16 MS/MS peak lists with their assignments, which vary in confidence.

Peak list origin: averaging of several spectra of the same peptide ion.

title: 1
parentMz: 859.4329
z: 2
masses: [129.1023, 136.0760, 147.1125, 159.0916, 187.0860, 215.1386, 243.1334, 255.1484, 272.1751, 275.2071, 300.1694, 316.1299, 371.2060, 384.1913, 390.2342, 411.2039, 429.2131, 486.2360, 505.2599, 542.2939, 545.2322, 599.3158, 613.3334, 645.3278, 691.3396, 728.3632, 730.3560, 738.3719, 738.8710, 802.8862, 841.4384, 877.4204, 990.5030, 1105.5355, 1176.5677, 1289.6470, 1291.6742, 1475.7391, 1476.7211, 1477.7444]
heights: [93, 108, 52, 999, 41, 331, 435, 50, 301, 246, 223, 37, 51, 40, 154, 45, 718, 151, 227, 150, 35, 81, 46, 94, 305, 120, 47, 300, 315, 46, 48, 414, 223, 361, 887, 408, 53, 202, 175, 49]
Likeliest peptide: LEWLADIWWDDKK
Estimated confidence: 99%
Labelled peaks: 159.0916: W immonium, 1176.5677: y9, 429.2131: b3, 243.1334: b2, 877.4204: y6, 1289.6470: y10, 1105.5355: y8, 215.1386: a2, 738.8710: y11 2+ isotope, 691.3396: y5, 272.1751: int. WL-CO, 738.3719: y11 2+, 275.2071: y2, 505.2599: y4, 990.5030: y7, 300.1694: int. WL, 1475.7391: y11, 1476.7211: y11 isotope, 390.2342: y3, 486.2360: int. WLAD, 542.2939: b4, 728.3632: b6, 645.3278: y10 2+, 129.1023: y1-H2O, 147.1125: y1, 371.2060: int. WLA, 1477.7444: y11 2nd isotope, 841.4384: b7, 802.8862: y12 2+, 613.3334: b5, 411.2039: b3-H2O, 316.1299: int. EW, 545.2322: int. WDDK

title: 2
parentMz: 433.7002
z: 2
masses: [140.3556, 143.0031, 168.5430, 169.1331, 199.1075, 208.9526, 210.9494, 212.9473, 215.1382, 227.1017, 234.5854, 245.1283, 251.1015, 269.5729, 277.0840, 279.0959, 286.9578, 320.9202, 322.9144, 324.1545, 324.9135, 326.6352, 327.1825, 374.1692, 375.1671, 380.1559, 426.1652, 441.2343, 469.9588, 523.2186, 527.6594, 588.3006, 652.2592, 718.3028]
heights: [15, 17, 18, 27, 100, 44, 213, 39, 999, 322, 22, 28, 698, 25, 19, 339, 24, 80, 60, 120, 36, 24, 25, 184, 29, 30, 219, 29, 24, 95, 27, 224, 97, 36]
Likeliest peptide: DYFPEPV
Estimated confidence: 98%
Labelled peaks: 215.1382: y2, 251.1015: a2, 279.0959: b2, 227.1017: int. PE, 588.3006: y5, 426.1652: b3, 374.1692: int. FPE, 324.1545: int. PEP, 199.1075: int. PE-CO, 652.2592: b5, 523.2186: b4, 375.1671: int. FPE isotope, 441.2343: y4, 245.1283: int. FP

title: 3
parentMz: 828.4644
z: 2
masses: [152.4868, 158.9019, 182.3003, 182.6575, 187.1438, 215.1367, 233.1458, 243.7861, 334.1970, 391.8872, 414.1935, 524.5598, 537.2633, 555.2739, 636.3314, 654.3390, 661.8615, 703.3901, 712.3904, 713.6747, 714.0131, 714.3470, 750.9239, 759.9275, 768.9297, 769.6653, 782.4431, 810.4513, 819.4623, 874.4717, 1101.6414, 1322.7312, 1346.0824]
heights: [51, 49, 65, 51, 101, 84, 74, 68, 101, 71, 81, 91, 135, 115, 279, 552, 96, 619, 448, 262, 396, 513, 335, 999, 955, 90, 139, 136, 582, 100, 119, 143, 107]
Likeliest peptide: ESGPALVKPTQTLTLT
Estimated confidence: 90%
Labelled peaks: 759.9275: b15-H2O 2+, 768.9297: b15 2+, 703.3901: b14-H2O 2+, 819.4623: parent-H2O 2+, 654.3390: b7, 712.3904: b14 2+, 636.3314: b7-H2O, 1322.7312: b13, 782.4431: b8, 537.2633: b6-H2O, 1101.6414: y10, 555.2739: b6, 334.1970: y3, 874.4717: y8, 661.8615: b13 2+, 215.1367: y2-H2O, 233.1458: y2

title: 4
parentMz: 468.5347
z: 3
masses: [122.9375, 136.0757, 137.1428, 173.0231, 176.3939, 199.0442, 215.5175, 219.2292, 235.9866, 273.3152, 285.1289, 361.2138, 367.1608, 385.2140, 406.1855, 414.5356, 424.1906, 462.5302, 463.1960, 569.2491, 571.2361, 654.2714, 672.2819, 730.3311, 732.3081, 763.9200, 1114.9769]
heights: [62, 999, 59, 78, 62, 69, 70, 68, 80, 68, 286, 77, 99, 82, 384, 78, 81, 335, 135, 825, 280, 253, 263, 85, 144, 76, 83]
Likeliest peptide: DPADTATYYC[+57.0215]AR
Estimated confidence: 90%
Labelled peaks: 136.0757: Y immonium, 569.2491: y4, 406.1855: y3, 462.5302: parent-H2O 3+, 285.1289: y4 2+, 571.2361: b6, 672.2819: b7, 654.2714: b7-H2O, 732.3081: y5

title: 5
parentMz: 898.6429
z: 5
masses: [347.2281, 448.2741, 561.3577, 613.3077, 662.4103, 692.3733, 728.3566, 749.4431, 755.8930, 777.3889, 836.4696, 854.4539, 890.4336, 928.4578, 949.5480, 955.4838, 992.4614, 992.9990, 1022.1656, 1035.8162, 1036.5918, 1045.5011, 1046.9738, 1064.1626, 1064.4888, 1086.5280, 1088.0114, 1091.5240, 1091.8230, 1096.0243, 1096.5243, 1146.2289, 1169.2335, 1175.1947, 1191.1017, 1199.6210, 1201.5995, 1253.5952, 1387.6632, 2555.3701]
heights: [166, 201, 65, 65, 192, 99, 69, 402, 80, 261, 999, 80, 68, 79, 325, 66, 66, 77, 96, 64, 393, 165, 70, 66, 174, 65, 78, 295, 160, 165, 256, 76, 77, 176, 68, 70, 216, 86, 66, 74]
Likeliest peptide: EAKVQWKVDNALQSGNSQESVTEQDSKDSTYSLSSTLTLSK
Estimated confidence: 90%
Labelled peaks: 836.4696: y8, 749.4431: y7, 1036.5918: y10, 949.5480: y9, 1091.5240: b20-H2O 2+, 1096.5243: y20 2+ isotope, 448.2741: y4, 662.4103: y6, 347.2281: y3, 1045.5011: y19 2+, 1096.0243: y20 2+, 1253.5952: y23 2+, 755.8930: b13 2+, 928.4578: b17 2+, 1199.6210: y11, 1387.6632: y38 3+, 561.3577: y5

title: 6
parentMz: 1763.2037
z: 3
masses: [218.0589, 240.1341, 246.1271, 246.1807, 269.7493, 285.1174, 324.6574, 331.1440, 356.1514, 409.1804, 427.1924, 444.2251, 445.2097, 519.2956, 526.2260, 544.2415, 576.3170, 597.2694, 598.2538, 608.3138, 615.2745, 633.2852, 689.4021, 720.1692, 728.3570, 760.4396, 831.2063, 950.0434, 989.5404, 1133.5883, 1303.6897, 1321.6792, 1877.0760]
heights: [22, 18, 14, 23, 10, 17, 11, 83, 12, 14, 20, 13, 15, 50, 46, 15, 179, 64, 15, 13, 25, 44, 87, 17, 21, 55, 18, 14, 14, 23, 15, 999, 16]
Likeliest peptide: DM[+15.9949]IFNFYFDVWGQGTTVTVSSASTKGPSVFPLAPSSKSTSGGTAALGC[+57.0215]LVK
Estimated confidence: 35%
Alternative assignments: DMIFNFYFDVW[+15.9949]GQGTTVTVSSASTKGPSVFPLAPSSKSTSGGTAALGC[+57.0215]LVK [15%]
The peaks do not settle the modification site.
Labelled peaks, taking the likeliest candidate: 1321.6792: y14, 576.3170: y5, 689.4021: y6, 331.1440: int. LGC[+57.0215], 760.4396: y7, 519.2956: y4, 246.1807: y2, 1133.5883: y12, 218.0589: int. GC[+57.0215], 989.5404: y10, 409.1804: int. FNF, 444.2251: int. LGC[+57.0215]L

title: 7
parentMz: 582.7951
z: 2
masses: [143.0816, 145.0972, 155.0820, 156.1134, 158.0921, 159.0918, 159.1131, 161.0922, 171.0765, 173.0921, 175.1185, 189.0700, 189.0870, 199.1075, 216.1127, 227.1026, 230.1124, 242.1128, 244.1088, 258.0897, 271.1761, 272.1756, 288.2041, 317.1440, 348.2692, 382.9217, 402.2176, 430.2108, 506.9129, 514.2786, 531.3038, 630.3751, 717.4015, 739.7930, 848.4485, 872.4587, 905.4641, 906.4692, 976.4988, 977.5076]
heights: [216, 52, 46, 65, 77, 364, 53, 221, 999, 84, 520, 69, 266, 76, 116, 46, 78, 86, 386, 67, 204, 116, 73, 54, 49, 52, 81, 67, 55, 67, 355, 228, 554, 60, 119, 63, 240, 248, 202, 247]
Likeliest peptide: STAGMSVGWIR
Estimated confidence: 99%
Labelled peaks: 171.0765: b2-H2O, 717.4015: y6, 175.1185: y1, 244.1088: int. GW, 159.0918: W immonium, 531.3038: y4, 189.0870: b2, 906.4692: y8 isotope, 977.5076: y9 isotope, 905.4641: y8, 630.3751: y5, 161.0922: a2, 271.1761: y2-NH3, 976.4988: y9, 848.4485: y7, 216.1127: int. GW-CO, 242.1128: b3-H2O, 173.0921: int. TA, 230.1124: int. TAG, 158.0921: y1-NH3, 288.2041: y2, 189.0700: int. GM, 514.2786: y4-NH3, 430.2108: int. SVGW, 317.1440: b4, 145.0972: int. TA-CO, 155.0820: int. TA-H2O

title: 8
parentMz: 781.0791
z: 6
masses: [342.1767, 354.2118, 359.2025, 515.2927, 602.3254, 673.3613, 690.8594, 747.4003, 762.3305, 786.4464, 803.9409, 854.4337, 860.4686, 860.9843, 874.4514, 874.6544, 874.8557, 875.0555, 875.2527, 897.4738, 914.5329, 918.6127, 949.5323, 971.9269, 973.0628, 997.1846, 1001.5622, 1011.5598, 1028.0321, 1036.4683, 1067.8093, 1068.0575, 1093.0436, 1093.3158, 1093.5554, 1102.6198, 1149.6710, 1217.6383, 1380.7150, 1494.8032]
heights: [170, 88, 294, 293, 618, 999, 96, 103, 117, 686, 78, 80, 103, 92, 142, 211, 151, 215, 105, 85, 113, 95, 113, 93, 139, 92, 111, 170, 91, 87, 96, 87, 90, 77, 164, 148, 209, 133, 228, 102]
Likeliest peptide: VTITC[+57.0215]SASSRVGYMHWYQQKPGKAPKLLIYDTSKLASGVPSR
Estimated confidence: 90%
Labelled peaks: 673.3613: y7, 786.4464: y8, 602.3254: y6, 359.2025: y3, 515.2927: y5, 1380.7150: y13, 1149.6710: y22 2+, 342.1767: y3-NH3, 1102.6198: y11, 973.0628: y18 2+, 1217.6383: y12, 914.5329: y9, 1001.5622: y10, 747.4003: y14 2+, 690.8594: y13 2+, 354.2118: int. QKP, 803.9409: y15 2+

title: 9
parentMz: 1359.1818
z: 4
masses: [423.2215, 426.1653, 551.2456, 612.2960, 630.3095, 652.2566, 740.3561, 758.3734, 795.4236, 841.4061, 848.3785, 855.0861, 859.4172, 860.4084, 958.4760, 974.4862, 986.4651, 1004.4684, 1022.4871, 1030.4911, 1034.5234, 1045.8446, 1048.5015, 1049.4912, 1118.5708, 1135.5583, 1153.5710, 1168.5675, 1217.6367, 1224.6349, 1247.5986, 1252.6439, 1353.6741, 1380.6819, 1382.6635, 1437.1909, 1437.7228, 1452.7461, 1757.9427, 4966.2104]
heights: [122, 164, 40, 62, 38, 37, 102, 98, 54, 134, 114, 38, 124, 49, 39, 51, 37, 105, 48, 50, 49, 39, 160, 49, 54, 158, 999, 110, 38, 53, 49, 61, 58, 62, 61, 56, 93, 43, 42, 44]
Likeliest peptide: DYFPEPVTVSWNSGALTSGVHTFPAVLQSSGLYSLSSVVTVPSSSLGTQTYI
Estimated confidence: 60%
Labelled peaks: 1153.5710: y11, 426.1653: b3, 1048.5015: b9, 1135.5583: b10, 423.2215: int. PEPV, 848.3785: b7, 1380.6819: b26 2+, 1252.6439: y12, 1353.6741: y13, 1437.1909: b27 2+, 795.4236: y7, 1030.4911: b9-H2O, 1049.4912: b9 isotope, 1452.7461: y14, 652.2566: b5

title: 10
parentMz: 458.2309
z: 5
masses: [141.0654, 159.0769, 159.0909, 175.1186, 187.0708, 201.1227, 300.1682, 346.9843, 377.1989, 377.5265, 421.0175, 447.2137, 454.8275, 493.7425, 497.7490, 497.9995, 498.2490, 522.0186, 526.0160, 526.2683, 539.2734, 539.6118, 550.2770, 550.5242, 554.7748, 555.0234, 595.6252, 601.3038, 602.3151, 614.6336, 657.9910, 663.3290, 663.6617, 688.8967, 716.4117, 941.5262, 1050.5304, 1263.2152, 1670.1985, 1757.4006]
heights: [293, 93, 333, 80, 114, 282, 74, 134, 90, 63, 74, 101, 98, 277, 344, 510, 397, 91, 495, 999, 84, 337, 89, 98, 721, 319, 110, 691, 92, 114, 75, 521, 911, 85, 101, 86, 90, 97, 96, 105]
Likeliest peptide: ADIWWDDKKHYNPSLKDR
Estimated confidence: 90%
Labelled peaks: 663.6617: y15 3+ isotope, 601.3038: y14 3+, 663.3290: y15 3+, 159.0909: W immonium, 187.0708: b2, 454.8275: parent-NH3 5+, 159.0769: a2, 377.1989: y9 3+, 539.2734: y13 3+, 175.1186: y1, 421.0175: y16 5+, 377.5265: y9 3+ isotope

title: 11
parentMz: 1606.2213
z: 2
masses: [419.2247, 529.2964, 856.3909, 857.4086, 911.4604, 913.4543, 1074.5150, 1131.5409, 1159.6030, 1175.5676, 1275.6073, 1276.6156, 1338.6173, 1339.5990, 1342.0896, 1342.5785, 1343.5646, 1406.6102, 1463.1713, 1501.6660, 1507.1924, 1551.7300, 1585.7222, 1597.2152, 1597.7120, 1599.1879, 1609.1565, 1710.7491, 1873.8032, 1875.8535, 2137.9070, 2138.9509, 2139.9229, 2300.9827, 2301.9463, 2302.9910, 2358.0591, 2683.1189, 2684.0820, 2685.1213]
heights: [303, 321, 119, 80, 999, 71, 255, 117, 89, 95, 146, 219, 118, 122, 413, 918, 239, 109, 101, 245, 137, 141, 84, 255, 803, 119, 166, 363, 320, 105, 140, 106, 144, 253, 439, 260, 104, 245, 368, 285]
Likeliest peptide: ISSLQPDDFATYYC[+57.0215]FQGSGYPFTFGGGTK
Estimated confidence: 90%
Labelled peaks: 911.4604: y9, 1342.5785: y24 2+ isotope, 1597.7120: parent-NH3 2+, 1342.0896: y24 2+, 2684.0820: y24 isotope, 1710.7491: y16, 529.2964: b5, 1873.8032: y17, 419.2247: y5, 2685.1213: y24 2nd isotope, 1074.5150: b10, 1597.2152: parent-H2O 2+, 2300.9827: b20, 1501.6660: b13, 2683.1189: y24, 1276.6156: y13 isotope, 1275.6073: y13, 2137.9070: b19, 1339.5990: b12 isotope, 856.3909: b8, 1338.6173: b12, 1131.5409: y11, 1175.5676: b11, 857.4086: b8 isotope

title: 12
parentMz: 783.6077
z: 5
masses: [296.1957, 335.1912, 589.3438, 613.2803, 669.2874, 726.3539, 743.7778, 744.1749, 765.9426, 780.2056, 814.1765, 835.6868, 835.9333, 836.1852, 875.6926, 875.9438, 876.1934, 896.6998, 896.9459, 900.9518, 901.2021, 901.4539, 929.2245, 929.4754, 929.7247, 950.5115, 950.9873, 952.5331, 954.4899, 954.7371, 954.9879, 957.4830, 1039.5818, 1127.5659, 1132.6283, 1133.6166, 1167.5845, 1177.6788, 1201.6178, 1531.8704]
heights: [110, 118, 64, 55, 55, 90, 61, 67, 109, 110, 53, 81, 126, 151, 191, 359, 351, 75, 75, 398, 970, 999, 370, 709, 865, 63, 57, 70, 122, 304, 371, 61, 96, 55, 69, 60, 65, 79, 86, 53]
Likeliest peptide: VTITC[+57.0215]SASSRVGYMHWYQQKPGKAPKLLIYDTSK
Estimated confidence: 60%
Labelled peaks: 335.1912: y3, 780.2056: parent-NH3 5+, 296.1957: b3-H2O, 765.9426: y14 2+, 1039.5818: y18 2+, 1177.6788: y10, 952.5331: y8, 1132.6283: y19 2+, 589.3438: y10 2+, 613.2803: y5

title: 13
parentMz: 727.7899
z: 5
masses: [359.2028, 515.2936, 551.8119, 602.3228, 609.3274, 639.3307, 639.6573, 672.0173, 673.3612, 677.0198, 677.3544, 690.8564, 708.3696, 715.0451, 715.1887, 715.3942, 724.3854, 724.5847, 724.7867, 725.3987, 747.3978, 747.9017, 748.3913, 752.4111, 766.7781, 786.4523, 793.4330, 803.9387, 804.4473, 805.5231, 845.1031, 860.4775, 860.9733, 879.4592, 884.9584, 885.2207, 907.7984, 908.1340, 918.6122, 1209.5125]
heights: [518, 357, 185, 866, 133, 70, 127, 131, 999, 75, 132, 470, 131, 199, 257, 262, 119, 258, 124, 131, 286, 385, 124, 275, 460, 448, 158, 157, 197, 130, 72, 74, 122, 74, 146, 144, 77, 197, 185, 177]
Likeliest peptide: VGYM[+15.9949]HWYQQKPGKAPKLLIYDTSKLASGVPSR
Estimated confidence: 50%
Alternative assignments: VGYMHW[+15.9949]YQQKPGKAPKLLIYDTSKLASGVPSR [25%]; VGYMH[+15.9949]WYQQKPGKAPKLLIYDTSKLASGVPSR [15%]
The peaks do not settle the modification site.
Labelled peaks, taking the likeliest candidate: 673.3612: y7, 602.3228: y6, 359.2028: y3, 690.8564: y13 2+, 766.7781: y22 3+, 786.4523: y8, 747.9017: y14 2+ isotope, 515.2936: y5, 747.3978: y14 2+, 752.4111: b19 3+, 724.5847: parent-NH3 5+ isotope, 804.4473: y15 2+ isotope, 908.1340: b23 3+ isotope, 551.8119: y11 2+, 1209.5125: b9, 803.9387: y15 2+, 609.3274: y12 2+, 677.3544: b17 3+ isotope, 639.6573: b16 3+ isotope, 724.7867: parent-NH3 5+ 2nd isotope, 748.3913: y14 2+ 2nd isotope, 860.9733: y16 2+ isotope, 724.3854: parent-NH3 5+, 907.7984: b23 3+, 677.0198: b17 3+, 860.4775: y16 2+, 845.1031: b21 3+, 639.3307: b16 3+

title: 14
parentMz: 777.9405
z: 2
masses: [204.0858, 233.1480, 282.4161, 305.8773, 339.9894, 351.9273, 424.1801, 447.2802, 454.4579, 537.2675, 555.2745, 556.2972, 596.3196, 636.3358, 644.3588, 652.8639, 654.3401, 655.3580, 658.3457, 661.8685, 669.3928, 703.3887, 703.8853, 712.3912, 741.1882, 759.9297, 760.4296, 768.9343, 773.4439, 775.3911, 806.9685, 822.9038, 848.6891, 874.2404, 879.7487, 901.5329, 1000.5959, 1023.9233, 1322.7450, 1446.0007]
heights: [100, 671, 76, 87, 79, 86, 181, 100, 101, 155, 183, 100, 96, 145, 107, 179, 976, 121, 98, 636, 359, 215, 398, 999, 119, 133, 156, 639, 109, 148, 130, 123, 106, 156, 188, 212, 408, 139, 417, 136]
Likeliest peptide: ESGPALVKPTQTLTL
Estimated confidence: 90%
Labelled peaks: 712.3912: b14 2+, 654.3401: b7, 233.1480: y2, 768.9343: parent-H2O 2+, 661.8685: b13 2+, 1322.7450: b13, 1000.5959: y9, 703.8853: b14-NH3 2+, 703.3887: b14-H2O 2+, 901.5329: y8, 555.2745: b6, 424.1801: b5-H2O, 652.8639: b13-H2O 2+, 537.2675: b6-H2O, 636.3358: b7-H2O, 773.4439: y7, 447.2802: y4, 596.3196: b12-H2O 2+

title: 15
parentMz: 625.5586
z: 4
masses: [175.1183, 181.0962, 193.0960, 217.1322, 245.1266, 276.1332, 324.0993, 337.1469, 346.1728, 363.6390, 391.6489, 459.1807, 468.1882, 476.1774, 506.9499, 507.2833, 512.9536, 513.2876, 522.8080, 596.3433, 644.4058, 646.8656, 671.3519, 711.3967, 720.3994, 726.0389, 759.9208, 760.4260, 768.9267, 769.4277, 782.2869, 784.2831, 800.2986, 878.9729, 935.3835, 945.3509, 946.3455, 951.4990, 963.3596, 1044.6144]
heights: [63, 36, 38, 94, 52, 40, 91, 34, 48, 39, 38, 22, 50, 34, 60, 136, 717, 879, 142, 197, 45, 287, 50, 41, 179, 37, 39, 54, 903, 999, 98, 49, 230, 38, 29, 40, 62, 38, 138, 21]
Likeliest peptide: YC[+57.0215]FQGSGYPFTFGGGTKVEIKR
Estimated confidence: 90%
Labelled peaks: 769.4277: y14 2+ isotope, 768.9267: y14 2+, 513.2876: y14 3+ isotope, 512.9536: y14 3+, 646.8656: y12 2+, 800.2986: b7, 596.3433: y11 2+, 720.3994: y13 2+, 522.8080: y10 2+, 963.3596: b8, 782.2869: b7-H2O, 217.1322: int. PF-CO, 324.0993: b2, 175.1183: y1, 760.4260: y14-H2O 2+ isotope, 245.1266: int. PF, 346.1728: int. PFT, 644.4058: y5, 711.3967: y13-H2O 2+, 945.3509: b8-H2O, 276.1332: int. FQ, 759.9208: y14-H2O 2+, 878.9729: y16 2+, 726.0389: y20 3+, 1044.6144: y10

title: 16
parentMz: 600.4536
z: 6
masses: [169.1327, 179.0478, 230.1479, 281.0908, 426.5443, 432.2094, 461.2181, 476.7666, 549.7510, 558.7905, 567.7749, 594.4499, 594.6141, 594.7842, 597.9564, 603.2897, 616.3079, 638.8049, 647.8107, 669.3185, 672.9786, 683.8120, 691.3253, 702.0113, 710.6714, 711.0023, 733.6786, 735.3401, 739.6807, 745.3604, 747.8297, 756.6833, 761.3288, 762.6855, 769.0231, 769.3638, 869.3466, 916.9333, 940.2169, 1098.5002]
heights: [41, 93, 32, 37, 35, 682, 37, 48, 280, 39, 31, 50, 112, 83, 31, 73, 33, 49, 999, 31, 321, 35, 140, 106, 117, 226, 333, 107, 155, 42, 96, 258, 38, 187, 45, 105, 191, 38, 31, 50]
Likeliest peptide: ADYEKHKVYAC[+57.0215]EVTHQGLSSPVTKSFNRGEC[+57.0215]
Estimated confidence: 90%
Labelled peaks: 647.8107: y11 2+, 432.2094: y11 3+, 672.9786: b17 3+, 549.7510: y9 2+, 711.0023: b18 3+ isotope, 869.3466: y7, 739.6807: b19 3+, 691.3253: y12 2+, 710.6714: b18 3+, 702.0113: y19 3+, 747.8297: b12 2+, 179.0478: y1, 594.7842: b10-NH3 2+, 603.2897: b10 2+, 1098.5002: y9, 638.8049: y11-H2O 2+, 461.2181: y12 3+, 230.1479: int. TK, 567.7749: b9 2+

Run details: The experiment used HCD for fragmentation.